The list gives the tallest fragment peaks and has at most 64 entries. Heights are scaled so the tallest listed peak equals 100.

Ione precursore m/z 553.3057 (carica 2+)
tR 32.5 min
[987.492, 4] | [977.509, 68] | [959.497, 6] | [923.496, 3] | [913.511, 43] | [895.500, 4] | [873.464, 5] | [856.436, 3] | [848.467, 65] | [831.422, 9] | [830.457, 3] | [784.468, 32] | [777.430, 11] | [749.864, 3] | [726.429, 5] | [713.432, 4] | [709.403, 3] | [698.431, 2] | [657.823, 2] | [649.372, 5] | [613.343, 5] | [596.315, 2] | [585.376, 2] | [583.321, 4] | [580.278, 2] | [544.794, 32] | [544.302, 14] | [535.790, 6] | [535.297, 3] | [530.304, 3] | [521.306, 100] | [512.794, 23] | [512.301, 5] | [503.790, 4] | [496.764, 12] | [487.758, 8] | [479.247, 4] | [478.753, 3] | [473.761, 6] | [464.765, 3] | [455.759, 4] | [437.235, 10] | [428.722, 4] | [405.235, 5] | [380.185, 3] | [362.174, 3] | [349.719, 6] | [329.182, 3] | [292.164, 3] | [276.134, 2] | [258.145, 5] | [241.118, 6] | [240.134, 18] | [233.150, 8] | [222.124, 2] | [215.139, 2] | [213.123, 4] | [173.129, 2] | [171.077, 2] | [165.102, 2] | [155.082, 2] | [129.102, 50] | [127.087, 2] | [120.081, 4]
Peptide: KEAQRIM(ox)TL (0.99)
Formula: C46H84N14O15S | Calculated mass: 1104.5961 Da | Mass error: +0.6 ppm | Cleavages seen: 8 of 8 | From protein: Immediate early response gene 2 protein (IER2, Q9BTL4)
Fragment ions: 215.139 y2-H2O; 233.150 y2; 240.134 b2-H2O; 241.118 b2-NH3; 258.145 b2; 329.182 b3; 362.174 y3-H2O; 380.185 y3; 428.722 b7-NH3^2; 437.235 b7^2; 478.753 b8-H2O^2; 479.247 b8-NH3^2; 487.758 b8^2; 521.306 parent-CH4SO^2; 544.302 parent-H2O^2; 544.794 parent-NH3^2; 585.376 y5-CH4SO; 596.315 b5-NH3; 613.343 b5; 649.372 y5; 698.431 a6; 709.403 b6-NH3; 713.432 y6-CH4SO; 726.429 b6; 777.430 y6; 784.468 y7-CH4SO; 830.457 y7-H2O; 848.467 y7; 856.436 b7-NH3; 873.464 b7; 913.511 y8-CH4SO; 959.497 y8-H2O; 977.509 y8

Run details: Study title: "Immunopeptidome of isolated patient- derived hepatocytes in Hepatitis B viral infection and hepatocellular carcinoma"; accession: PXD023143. This one is from Homo sapiens. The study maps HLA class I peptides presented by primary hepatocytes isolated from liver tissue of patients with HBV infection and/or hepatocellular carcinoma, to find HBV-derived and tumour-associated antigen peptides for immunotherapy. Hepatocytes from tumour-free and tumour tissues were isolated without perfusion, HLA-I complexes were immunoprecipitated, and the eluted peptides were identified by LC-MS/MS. Sample conditions: extract: HLA-I bound peptides (immunoprecipitation). The peptides were not produced by a protease digestion step. Instrument used: Orbitrap Fusion Lumos. Fragmentation used: HCD.